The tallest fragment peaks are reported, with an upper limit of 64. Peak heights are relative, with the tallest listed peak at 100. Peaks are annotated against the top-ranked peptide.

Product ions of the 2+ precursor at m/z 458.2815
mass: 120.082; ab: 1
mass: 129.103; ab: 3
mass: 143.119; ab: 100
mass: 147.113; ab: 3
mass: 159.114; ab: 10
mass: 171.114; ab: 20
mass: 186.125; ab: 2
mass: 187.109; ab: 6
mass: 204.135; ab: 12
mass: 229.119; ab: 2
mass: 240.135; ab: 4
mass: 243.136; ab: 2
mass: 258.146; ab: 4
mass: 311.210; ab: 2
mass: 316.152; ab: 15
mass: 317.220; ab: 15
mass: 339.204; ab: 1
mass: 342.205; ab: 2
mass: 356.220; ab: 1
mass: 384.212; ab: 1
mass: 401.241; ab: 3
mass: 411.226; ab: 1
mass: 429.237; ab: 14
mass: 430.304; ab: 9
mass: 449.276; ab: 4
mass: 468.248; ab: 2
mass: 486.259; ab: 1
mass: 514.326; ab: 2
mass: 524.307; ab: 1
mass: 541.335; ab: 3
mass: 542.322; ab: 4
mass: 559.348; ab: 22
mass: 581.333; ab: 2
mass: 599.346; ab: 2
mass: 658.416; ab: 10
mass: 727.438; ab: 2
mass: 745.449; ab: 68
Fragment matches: 129.103 = y1-H2O, 143.119 = a2, 147.113 = y1, 171.114 = b2, 186.125 = y2-H2O, 187.109 = y2-NH3, 204.135 = y2, 229.119 = internal-VE, 240.135 = b3-H2O, 243.136 = internal-EI, 258.146 = b3, 316.152 = internal-SVE, 317.220 = y3, 339.204 = b4-H2O, 342.205 = internal-VEI, 356.220 = internal-EIL, 429.237 = internal-ISVE, 430.304 = y4, 449.276 = p-H2O++, 468.248 = b5-H2O, 486.259 = b5, 541.335 = y5-H2O, 542.322 = y5-NH3, 559.348 = y5, 581.333 = b6-H2O, 599.346 = b6, 658.416 = y6, 727.438 = y7-H2O, 745.449 = y7
ID: GISVEILGK
Probability correct: 0.99
Modified residues: none | Theoretical neutral mass: 914.5437 Da | Mass error: +5.2 ppm | Matched intensity: 94% | Cleavages seen: 7 of 8 | Protein match: Indolepyruvate oxidoreductase subunit IorA (iorA, A0A4P6HRN3) | Location: 316-324 | Measured neutral mass: 914.548 Da | Residues whose order the peaks leave open: G1-I2

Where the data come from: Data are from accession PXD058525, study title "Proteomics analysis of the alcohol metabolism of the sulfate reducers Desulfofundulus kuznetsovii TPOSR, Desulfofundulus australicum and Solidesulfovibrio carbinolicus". Sample conditions: material: cells; genotype: wild type; treatment: electron donor: methanol; dose: 20 mM; medium: sulfate basal medium with cobalt and vitamin B12; time: mid-exponential phase. The peptides result from digestion with trypsin. Measured on Orbitrap Exploris 480 (HCD).